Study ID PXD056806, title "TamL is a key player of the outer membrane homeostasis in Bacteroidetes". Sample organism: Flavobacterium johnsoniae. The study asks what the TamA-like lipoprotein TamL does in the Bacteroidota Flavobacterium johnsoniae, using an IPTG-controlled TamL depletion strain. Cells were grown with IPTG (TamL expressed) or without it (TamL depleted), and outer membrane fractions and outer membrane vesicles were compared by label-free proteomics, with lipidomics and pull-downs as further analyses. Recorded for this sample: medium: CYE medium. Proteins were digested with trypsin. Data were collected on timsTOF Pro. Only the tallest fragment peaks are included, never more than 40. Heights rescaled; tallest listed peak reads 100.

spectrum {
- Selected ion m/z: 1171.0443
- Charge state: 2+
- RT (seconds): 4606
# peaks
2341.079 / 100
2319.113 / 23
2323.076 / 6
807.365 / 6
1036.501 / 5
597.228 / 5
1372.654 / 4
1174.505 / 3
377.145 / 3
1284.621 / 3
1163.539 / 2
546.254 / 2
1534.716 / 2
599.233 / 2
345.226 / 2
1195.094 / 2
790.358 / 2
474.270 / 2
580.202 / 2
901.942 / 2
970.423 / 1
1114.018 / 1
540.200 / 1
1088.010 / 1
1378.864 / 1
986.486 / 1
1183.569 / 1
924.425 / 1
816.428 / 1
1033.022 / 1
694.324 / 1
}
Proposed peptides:
* NFDYGPIYSTFGYNEVEGLR, 99%
Mods: none
Calculated monoisotopic mass: 2340.0699 Da
Explained intensity: 71%
Bond coverage: 12 of 19
Taxon: Flavobacterium johnsoniae
Order taken from the database: F2-D3, P6-I7, G12-Y13, N14-V16, G18-R20
Matched peaks: 345.226 is y3, 377.145 is b3, 474.270 is y4, 540.200 is b4, 580.202 is b5-NH3, 597.228 is b5, 807.365 is b7, 816.428 is y7, 970.423 is b8, 1036.501 is y9, 1114.018 is y19++, 1183.569 is y10, 1284.621 is y11, 1534.716 is y13, 2341.079 is precursor